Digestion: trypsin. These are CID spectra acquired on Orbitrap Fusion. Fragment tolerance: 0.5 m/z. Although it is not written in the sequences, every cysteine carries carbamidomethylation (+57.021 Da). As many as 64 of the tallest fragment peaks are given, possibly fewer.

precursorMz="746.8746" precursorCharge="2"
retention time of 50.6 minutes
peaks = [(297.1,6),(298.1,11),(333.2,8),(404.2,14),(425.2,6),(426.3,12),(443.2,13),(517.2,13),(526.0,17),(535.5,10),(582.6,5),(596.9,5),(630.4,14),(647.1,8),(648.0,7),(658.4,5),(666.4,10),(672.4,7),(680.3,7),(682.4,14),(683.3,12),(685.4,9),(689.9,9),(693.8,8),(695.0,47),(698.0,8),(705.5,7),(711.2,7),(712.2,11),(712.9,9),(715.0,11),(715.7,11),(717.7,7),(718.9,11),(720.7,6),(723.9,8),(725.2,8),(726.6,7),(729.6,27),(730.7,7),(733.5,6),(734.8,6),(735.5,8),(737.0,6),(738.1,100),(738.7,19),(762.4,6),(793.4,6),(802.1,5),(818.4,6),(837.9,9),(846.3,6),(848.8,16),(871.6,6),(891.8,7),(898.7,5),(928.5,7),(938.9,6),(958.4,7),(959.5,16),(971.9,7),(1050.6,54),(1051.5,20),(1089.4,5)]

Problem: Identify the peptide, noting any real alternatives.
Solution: QADQPCYLLAGTR
Est. probability: 99%

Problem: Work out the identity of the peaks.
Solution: 297.1 (b3-H2O); 298.1 (b3-NH3); 333.2 (y3); 404.2 (y4); 425.2 (b4-H2O); 426.3 (b4-NH3); 443.2 (b4); 517.2 (y5); 526.0 (y9++); 630.4 (y6); 738.1 (prec-H2O++); 793.4 (y7); 846.3 (b7-NH3); 958.4 (b8-H2O); 959.5 (b8-NH3); 1050.6 (y9); 1051.5 (y9 isotope); 1089.4 (b9)

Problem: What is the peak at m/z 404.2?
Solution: The peak at m/z 404.2 belongs to y4, i.e. the last 4 residues (AGTR), charge 1+.

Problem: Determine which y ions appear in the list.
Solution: y3, y4, y5, y6, y7 and y9.

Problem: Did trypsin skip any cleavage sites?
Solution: It has none.